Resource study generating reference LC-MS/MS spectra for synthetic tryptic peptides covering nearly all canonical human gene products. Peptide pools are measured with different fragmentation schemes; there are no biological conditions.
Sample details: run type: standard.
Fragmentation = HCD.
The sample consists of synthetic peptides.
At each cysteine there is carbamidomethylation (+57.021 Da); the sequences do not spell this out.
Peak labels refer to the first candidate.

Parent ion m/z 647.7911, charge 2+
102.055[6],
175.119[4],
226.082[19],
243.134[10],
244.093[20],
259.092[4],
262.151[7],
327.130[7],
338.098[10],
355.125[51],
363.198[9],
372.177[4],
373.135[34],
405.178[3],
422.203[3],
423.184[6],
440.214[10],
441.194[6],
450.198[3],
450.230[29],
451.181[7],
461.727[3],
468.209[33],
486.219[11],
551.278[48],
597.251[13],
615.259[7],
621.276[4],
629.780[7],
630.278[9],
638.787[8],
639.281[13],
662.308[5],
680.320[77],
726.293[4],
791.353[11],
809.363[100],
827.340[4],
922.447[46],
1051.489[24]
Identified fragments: 175.12 is y1, 262.15 is y2, 363.20 is y3, 450.23 is y4, 551.28 is y5, 680.32 is y6, 809.36 is y7, 922.45 is y8, 461.73 is y8++, 1051.49 is y9, 244.09 is b2, 373.14 is b3, 486.22 is b4, 615.26 is b5, 662.31 is y6-H2O, 791.35 is y7-H2O, 226.08 is b2-H2O, 355.13 is b3-H2O, 468.21 is b4-H2O, 597.25 is b5-H2O, 726.29 is b6-H2O, 827.34 is b7-H2O, 102.06 is a1, 638.79 is prec-H2O++, 639.28 is prec-NH3++, 243.13 is internal-EL, 259.09 is internal-EE, 372.18 is internal-ELE
Sequence: ENELEETSTSR, probability 0.99
Chemical formula: C50H83N15O25
Error: -0.6 ppm
Order not fixed by the main ion series: E1-N2